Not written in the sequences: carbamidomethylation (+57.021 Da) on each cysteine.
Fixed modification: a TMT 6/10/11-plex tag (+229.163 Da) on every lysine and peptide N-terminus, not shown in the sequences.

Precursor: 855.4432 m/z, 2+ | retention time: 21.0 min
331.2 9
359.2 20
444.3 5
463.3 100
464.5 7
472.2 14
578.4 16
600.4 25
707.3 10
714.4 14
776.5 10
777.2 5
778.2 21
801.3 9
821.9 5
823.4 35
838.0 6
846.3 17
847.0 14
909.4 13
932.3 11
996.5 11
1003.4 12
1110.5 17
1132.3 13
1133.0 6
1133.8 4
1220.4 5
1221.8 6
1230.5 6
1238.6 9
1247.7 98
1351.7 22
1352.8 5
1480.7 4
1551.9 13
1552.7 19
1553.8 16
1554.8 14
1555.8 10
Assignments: 331.2 a1, 359.2 b1, 444.3 a2, 463.3 y2, 472.2 b2, 578.4 y3, 600.4 b3, 707.3 y4, 714.4 b4, 801.3 b5, 846.3 prec-H2O 2+, 909.4 y6, 996.5 y7, 1003.4 b7, 1110.5 y8, 1230.5 b9-NH3, 1238.6 y9, 1247.7 b9, 1351.7 y10, 1352.8 y10 isotope
Ranked matches:
1) ELQNSMAEDSK [99%]
Molecular formula: C65[13C]8H122N16[15N]2O26S
Monoisotopic mass: 1708.8707 Da
Error: +0.6 ppm
Explained intensity: 66%
Backbone bonds with an ion: 8 of 10
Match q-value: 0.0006
Protein match: Structural maintenance of chromosomes protein 2 (Smc2, Q8CG48)
Protein's organism: Mus musculus

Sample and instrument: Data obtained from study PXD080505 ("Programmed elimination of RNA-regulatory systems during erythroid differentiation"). The study's record names Homo sapiens and Mus musculus. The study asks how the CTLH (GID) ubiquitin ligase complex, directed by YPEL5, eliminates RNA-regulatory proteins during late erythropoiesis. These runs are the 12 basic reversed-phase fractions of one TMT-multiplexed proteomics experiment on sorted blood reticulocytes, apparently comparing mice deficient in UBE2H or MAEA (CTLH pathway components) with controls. Recorded for this sample: material: sorted blood reticulocytes; method: TMT multiplexed, SPS-MS3 with FAIMS; fraction: BPRP fraction 08. Digestion of the proteins employed trypsin. Fragmentation = CID. Low-resolution MS/MS; allow 0.5 m/z on fragment masses.